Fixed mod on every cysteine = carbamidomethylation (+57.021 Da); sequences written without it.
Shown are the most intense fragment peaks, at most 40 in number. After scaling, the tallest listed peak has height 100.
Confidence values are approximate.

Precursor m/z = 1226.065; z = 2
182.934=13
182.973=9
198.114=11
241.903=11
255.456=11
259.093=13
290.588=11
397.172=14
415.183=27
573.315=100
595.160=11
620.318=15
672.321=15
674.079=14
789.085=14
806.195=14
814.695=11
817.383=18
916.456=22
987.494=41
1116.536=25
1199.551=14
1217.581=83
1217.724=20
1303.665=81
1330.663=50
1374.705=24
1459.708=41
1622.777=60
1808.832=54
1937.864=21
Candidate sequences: {"GVEEVEGEYELTEAVEDGPRPF": 0.99}
Monoisotopic mass: 2450.1125 Da | Intensity explained: 66% | Cleavages seen: 12 of 21 | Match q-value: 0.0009 | Source protein: Large ribosomal subunit protein uL18 (RPL5, P26321) | Position in protein: 121-142 | Measured neutral mass: 2450.115 Da
Labelled peaks:
573.315	y5
1217.581	y11
1622.777	y14
1808.832	y16
1330.663	y12
987.494	y9
1459.708	y13
415.183	b4
1116.536	y10
916.456	y8
1937.864	y17
817.383	y7
397.172	b4-18
259.093	int. EE

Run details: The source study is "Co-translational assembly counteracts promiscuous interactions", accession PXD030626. The sample was sourced from Saccharomyces cerevisiae. Sample details: material: affinity pull-down eluate. Peptides were generated by digestion with trypsin. MS used: Orbitrap Fusion Lumos. Where isotope peaks gave a fragment's charge, it was converted to its singly charged m/z.